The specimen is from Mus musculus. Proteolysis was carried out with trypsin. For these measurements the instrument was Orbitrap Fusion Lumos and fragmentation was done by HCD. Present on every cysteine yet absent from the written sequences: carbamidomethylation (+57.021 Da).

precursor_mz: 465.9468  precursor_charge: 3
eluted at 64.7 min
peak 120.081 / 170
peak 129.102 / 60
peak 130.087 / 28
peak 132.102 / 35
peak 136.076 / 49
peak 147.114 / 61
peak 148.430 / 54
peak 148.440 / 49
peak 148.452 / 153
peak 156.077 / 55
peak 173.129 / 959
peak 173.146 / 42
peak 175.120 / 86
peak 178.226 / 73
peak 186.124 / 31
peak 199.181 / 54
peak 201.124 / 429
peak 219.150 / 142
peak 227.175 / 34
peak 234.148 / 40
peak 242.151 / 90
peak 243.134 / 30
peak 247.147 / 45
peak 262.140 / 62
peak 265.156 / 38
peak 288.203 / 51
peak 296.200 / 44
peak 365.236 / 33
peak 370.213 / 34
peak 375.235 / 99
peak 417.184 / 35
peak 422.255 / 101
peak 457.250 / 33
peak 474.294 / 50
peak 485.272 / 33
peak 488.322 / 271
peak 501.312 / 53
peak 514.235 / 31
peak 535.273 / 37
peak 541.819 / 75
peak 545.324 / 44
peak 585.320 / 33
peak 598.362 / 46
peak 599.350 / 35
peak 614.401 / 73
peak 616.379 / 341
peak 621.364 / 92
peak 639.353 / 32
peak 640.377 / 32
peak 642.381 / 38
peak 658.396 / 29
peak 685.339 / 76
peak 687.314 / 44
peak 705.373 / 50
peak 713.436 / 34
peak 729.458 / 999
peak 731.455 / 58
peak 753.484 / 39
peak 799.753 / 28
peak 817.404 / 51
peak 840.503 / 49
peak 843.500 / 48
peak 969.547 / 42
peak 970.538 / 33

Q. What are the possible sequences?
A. LSLIESHVVALSK
Confidence in the match: confident, 99%

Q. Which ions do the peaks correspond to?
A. y(1) (147.114), y(2) (234.148), y(8) (840.503), y(9) (969.547), y(9) 2+ (485.272), y(10) 2+ (541.819), y(11) 2+ (598.362), b(2) (201.124), y(1)-H2O (129.102), y(1)-NH3 (130.087), b(3)-H2O (296.200), a(2) (173.129)

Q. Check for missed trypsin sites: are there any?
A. It has none.